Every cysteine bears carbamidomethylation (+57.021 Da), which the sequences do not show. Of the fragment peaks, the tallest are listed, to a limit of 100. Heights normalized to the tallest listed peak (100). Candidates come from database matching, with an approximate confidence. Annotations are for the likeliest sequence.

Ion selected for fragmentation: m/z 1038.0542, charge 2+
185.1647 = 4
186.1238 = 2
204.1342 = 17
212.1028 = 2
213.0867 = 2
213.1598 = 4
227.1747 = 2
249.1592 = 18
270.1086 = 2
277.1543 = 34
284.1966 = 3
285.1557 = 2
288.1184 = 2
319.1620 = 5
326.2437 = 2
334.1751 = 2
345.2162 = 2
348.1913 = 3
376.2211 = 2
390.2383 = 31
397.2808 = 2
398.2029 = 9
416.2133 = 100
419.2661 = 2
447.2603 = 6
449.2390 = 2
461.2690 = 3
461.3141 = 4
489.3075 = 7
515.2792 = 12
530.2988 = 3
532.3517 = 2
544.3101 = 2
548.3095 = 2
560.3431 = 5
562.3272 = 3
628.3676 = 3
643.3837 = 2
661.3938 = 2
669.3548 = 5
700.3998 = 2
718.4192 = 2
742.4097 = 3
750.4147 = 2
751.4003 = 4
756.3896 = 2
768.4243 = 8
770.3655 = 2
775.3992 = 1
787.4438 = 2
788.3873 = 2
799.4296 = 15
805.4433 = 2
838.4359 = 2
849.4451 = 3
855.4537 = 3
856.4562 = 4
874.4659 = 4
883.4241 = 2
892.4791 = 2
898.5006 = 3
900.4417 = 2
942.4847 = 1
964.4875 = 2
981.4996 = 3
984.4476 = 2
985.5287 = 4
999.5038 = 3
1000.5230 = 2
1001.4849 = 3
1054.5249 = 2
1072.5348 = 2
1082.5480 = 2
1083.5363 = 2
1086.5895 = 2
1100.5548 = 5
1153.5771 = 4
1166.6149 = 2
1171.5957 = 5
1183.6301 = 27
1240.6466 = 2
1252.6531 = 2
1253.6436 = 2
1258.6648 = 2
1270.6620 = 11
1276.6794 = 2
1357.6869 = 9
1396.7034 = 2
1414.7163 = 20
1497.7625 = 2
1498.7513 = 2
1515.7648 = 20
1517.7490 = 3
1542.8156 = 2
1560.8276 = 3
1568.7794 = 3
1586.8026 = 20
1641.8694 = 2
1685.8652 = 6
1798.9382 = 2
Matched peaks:
  204.1342 y2
  319.1620 y3
  416.2133 y4
  515.2792 y5
  628.3676 y6
  742.4097 y7
  799.4296 y8
  898.5006 y9
  985.5287 y10
  1086.5895 y11
  1183.6301 y12
  1270.6620 y13
  1357.6869 y14
  1414.7163 y15
  1515.7648 y16
  1586.8026 y17
  1685.8652 y18
  1798.9382 y19
  277.1543 b2
  390.2383 b3
  489.3075 b4
  560.3431 b5
  661.3938 b6
  718.4192 b7
  805.4433 b8
  892.4791 b9
  1276.6794 b13
  1560.8276 b16
  186.1238 y2-H2O
  398.2029 y4-H2O
  1166.6149 y12-NH3
  1252.6531 y13-H2O
  1253.6436 y13-NH3
  1396.7034 y15-H2O
  1497.7625 y16-H2O
  1498.7513 y16-NH3
  1568.7794 y17-H2O
  643.3837 b6-H2O
  700.3998 b7-H2O
  874.4659 b9-H2O
  1258.6648 b13-H2O
  1542.8156 b16-H2O
  1641.8694 b17-H2O
  249.1592 a2
  461.3141 a4
  532.3517 a5
  185.1647 int(LV-CO)
  213.0867 int(PD)
  213.1598 int(LV)
  227.1747 int(IL)
  270.1086 int(PDG)
  284.1966 int(LVA)
  285.1557 int(GNL)
  326.2437 int(ILV)
  397.2808 int(ILVA)
What it could be:
1. YILVATGSSPTSVGNLVPDGK, 99%
Modifications: none
Molecular formula: C92H151N23O31
Mass error: -0.4 ppm
Share of listed intensity explained: 79%
Bond coverage: 18 of 20
Protein: Dihydrolipoyl dehydrogenase (lpdA, O66945)
Location: 135-155
Order not shown by the fragments: Y1-I2, G20-K21

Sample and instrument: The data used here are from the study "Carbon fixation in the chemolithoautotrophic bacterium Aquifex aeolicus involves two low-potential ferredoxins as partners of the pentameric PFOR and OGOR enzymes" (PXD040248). The sample derives from Aquifex aeolicus. Recorded for this sample: strain: VF5; material: cells; medium: SME mineral medium with thiosulfate under H2/CO2; time: late exponential phase; extract: total protein extract (5% SDS), S-Trap digestion. Proteolysis: trypsin. These are HCD spectra acquired on Q Exactive.